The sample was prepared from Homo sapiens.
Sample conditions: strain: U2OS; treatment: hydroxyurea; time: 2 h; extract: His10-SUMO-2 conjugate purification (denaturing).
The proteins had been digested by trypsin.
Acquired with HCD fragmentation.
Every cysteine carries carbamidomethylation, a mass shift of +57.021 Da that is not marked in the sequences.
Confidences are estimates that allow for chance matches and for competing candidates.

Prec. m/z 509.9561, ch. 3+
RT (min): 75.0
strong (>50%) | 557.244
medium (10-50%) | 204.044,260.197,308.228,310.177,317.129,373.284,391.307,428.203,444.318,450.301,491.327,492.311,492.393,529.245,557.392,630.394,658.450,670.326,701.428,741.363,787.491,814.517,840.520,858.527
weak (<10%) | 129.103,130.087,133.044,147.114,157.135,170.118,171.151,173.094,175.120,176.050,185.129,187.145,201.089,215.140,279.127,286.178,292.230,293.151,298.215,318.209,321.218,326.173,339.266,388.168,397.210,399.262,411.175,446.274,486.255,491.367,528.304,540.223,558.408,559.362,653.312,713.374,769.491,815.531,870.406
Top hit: (carb)-NRNELAETLALLK, 0.99
Modified residues: carbamylation on the N-terminus
Theoretical neutral mass: 1526.8417 Da
Share of listed intensity explained: 57%
Cleavages seen: 9 of 12
Protein: Remodeling and spacing factor 1 (RSF1, Q96T23)
Residues: 194-206
Species: Homo sapiens
Measured neutral mass: 1526.846 Da
Residues whose order the peaks leave open: N1-N3, T8-L9
Marked peaks:
| m/z | ion |
|---|---|
| 129.103 | y1-H2O |
| 130.087 | y1-NH3 |
| 147.114 | y1 |
| 157.135 | int(LA-CO) |
| 173.094 | int(AE-CO) |
| 185.129 | int(LA) |
| 187.145 | y3²⁺ |
| 201.089 | int(AE) |
| 215.140 | int(TL) |
| 260.197 | y2 |
| 279.127 | b4²⁺ |
| 286.178 | int(TLA) |
| 298.215 | int(LAL) |
| 321.218 | y6-NH3²⁺ |
| 373.284 | y3 |
| 399.262 | int(TLAL) |
| 411.175 | b3-NH3 |
| 428.203 | b3 |
| 444.318 | y4 |
| 529.245 | a4 |
| 557.244 | b4 |
| 658.450 | y6 |
| 670.326 | b5 |
| 741.363 | b6 |
| 769.491 | y7-H2O |
| 787.491 | y7 |
| 840.520 | y8-H2O |
| 858.527 | y8 |
| 870.406 | b7 |